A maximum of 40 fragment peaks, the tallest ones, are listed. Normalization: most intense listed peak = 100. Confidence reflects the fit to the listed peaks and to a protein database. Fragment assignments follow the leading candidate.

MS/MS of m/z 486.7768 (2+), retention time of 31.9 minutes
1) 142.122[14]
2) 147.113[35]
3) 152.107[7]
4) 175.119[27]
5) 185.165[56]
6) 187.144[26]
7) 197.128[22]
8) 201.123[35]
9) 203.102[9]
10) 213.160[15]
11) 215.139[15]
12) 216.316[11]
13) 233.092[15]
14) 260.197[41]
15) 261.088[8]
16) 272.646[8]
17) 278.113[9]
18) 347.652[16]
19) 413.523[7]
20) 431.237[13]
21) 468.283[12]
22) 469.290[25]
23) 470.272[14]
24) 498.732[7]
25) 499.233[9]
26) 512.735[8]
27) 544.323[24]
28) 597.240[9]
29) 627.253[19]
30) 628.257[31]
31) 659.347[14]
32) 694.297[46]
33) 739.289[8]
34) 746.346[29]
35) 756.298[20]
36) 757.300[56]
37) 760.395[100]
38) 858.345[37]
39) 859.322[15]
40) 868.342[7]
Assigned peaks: 175.119: y1; 185.165: a2; 213.160: b2; 431.237: y3; 544.323: y4; 659.347: y5; 760.395: y6
Call: LVTDLQQR - confident, 99%
Mods: none
Error: -1.0 ppm
Intensity explained: 28%
Bond coverage: 5 of 7
Protein: Inhibitor of nuclear factor kappa-B kinase-interacting protein (IKBIP, A2VE53)
Position in protein: 307-314
Protein's organism: Bos taurus
Order not fixed by the main ion series: L1-V2

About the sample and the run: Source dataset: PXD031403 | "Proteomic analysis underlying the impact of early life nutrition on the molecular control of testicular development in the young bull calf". The sample comes from Bos taurus. Experimental condition: material: testes parenchyma. Digestion protease: trypsin. Instrument: Q Exactive; fragmentation: HCD.